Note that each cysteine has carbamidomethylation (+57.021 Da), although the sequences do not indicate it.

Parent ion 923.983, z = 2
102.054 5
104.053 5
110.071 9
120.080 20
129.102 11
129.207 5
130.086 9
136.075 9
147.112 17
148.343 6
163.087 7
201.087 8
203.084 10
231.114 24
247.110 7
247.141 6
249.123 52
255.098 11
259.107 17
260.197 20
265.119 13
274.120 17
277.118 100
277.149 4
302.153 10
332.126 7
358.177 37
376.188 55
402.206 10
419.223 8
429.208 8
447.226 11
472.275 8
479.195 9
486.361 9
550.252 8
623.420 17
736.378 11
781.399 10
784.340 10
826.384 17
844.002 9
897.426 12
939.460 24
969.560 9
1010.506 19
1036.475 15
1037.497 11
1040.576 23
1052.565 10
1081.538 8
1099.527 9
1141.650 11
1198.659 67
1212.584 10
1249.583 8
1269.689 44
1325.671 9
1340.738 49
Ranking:
- EFVMAAGTANTMHLLIK, 99%
Mods: none
Theoretical neutral mass: 1845.9481 Da
Matched intensity: 67%
Cleavages seen: 12 of 16
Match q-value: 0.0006
Measured neutral mass: 1845.951 Da
Identified fragments:
147.112 → y1+
260.197 → y2+
486.361 → y4+
623.420 → y5+
969.560 → y8+
1040.576 → y9+
1141.650 → y10+
1198.659 → y11+
1269.689 → y12+
1340.738 → y13+
736.378 → y14++
277.118 → b2+
376.188 → b3+
129.102 → y1-H2O+
130.086 → y1-NH3+
259.107 → b2-H2O+
358.177 → b3-H2O+
102.054 → a1+
249.123 → a2+
203.084 → MA internal
231.114 → VM internal
247.141 → FV internal
274.120 → MAA internal
302.153 → VMA internal
104.053 → imm M
110.071 → imm H
120.080 → imm F

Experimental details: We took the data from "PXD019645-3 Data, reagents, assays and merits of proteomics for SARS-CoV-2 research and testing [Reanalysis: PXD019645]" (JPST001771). Sample conditions: material: cells. The digest was prepared with trypsin. Which instrument? Orbitrap Fusion Lumos.